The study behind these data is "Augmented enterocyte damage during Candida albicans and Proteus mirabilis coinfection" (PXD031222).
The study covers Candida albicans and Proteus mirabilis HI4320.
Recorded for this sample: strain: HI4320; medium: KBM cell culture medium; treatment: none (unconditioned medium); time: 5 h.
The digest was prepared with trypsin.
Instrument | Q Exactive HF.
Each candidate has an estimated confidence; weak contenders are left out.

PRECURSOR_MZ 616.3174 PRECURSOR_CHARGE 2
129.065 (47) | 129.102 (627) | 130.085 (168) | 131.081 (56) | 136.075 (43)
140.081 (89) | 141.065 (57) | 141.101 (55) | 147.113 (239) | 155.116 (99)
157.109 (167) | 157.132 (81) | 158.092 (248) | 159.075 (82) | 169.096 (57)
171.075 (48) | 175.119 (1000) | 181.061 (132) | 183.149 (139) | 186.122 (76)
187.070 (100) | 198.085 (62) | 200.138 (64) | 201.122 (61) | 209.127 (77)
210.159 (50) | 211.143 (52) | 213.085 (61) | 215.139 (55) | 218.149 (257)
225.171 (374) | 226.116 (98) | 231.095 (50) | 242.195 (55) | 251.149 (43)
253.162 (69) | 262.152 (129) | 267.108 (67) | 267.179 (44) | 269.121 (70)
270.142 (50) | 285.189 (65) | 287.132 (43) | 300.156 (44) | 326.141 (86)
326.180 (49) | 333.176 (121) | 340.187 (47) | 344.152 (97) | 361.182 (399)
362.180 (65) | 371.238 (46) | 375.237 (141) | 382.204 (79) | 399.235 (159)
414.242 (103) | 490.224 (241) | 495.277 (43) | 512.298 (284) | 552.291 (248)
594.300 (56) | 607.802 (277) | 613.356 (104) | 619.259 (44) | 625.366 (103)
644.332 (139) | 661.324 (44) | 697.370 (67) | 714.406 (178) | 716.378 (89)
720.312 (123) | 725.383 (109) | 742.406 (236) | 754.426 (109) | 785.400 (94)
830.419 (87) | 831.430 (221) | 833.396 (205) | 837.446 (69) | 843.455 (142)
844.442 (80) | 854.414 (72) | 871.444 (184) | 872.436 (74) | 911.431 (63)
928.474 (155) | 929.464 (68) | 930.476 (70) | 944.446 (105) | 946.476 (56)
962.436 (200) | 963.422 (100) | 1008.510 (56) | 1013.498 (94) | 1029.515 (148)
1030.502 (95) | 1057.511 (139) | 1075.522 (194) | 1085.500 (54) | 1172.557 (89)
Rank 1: RIELTEEGER
Certainty: 99%
Mods: none
Share of listed intensity explained: 42%
Backbone bonds with an ion: 9 of 9
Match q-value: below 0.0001
Neutral mass: 1230.620 Da
Order not shown by the fragments: none
Fragment matches: 157.109 is y1-H2O, 158.092 is y1-NH3, 175.119 is y1, 242.195 is a2, 253.162 is b2-NH3, 287.132 is y2-NH3, 344.152 is y3-NH3, 361.182 is y3, 371.238 is a3, 382.204 is b3-NH3, 399.235 is b3, 490.224 is y4, 607.802 is precursor-NH3²⁺, 613.356 is b5, 619.259 is y5, 714.406 is a6, 720.312 is y6, 725.383 is b6-NH3, 742.406 is b6, 833.396 is y7, 843.455 is a7, 854.414 is b7-NH3, 871.444 is b7, 911.431 is b8-NH3, 928.474 is b8, 962.436 is y8, 1029.515 is a9, 1057.511 is b9, 1075.522 is y9